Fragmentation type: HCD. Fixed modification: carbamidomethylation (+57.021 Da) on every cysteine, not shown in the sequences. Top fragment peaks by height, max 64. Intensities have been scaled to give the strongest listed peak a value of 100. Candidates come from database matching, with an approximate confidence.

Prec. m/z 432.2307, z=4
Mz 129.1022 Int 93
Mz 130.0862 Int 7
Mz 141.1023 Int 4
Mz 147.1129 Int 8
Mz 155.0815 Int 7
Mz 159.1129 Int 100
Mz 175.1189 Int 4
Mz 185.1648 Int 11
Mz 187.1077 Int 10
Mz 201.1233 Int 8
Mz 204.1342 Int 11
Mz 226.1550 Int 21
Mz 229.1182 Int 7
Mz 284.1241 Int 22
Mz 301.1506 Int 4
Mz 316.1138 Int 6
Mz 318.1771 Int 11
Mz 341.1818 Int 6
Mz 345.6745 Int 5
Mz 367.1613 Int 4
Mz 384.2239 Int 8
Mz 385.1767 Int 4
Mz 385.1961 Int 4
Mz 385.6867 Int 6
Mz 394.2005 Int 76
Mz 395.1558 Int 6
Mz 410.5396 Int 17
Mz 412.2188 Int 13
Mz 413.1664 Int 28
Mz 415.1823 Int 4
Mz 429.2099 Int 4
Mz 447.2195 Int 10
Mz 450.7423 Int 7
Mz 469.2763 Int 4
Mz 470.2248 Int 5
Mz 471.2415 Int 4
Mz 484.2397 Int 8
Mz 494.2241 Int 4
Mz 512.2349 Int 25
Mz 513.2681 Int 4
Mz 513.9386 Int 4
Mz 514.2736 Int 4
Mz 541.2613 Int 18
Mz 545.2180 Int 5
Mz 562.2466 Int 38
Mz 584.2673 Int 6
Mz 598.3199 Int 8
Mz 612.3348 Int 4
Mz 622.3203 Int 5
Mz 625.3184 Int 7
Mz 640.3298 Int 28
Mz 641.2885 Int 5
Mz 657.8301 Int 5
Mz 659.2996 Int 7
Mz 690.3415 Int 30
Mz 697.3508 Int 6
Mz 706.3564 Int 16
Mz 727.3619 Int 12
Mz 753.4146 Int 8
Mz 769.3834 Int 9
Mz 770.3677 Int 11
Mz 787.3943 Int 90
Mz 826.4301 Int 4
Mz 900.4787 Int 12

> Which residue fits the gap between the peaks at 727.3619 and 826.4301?
Gap 99.0682: valine (V), residue mass 99.0684.

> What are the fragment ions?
{"147.1129": "y1", "204.1342": "y2", "318.1771": "y3", "447.2195": "y4", "562.2466": "y5", "690.3415": "y6", "345.6745": "y6++", "787.3943": "y7", "394.2005": "y7++", "900.4787": "y8", "450.7423": "y8++", "657.8301": "y12++", "706.3564": "y13++", "471.2415": "y13+++", "513.9386": "y14+++", "187.1077": "b2", "469.2763": "b5", "598.3199": "b6", "727.3619": "b7", "826.4301": "b8", "129.1022": "y1-H2O", "130.0862": "y1-NH3", "301.1506": "y3-NH3", "429.2099": "y4-H2O", "545.2180": "y5-NH3", "769.3834": "y7-H2O", "770.3677": "y7-NH3", "385.1961": "y7-H2O++", "385.6867": "y7-NH3++", "697.3508": "y13-H2O++", "159.1129": "a2", "155.0815": "int(PG)", "201.1233": "int(EV-CO)", "226.1550": "int(KP)", "229.1182": "int(EV)", "284.1241": "int(PGE)", "316.1138": "int(GEE)", "341.1818": "int(PKD)", "412.2188": "int(KPGE)", "413.1664": "int(PGEE)", "415.1823": "int(GEEV)", "470.2248": "int(PKDE)", "512.2349": "int(PGEEV)", "584.2673": "int(PKDEN)", "625.3184": "int(PGEEVI)", "641.2885": "int(PKDENG)", "514.2736": "y14+++ iso1"}

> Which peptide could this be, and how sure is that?
1. SVKPGEEVIPKDENGK [firm]

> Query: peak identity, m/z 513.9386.
The ion at m/z 513.9386 is y14+++, corresponding to the last 14 residues (KPGEEVIPKDENGK), charge 3+.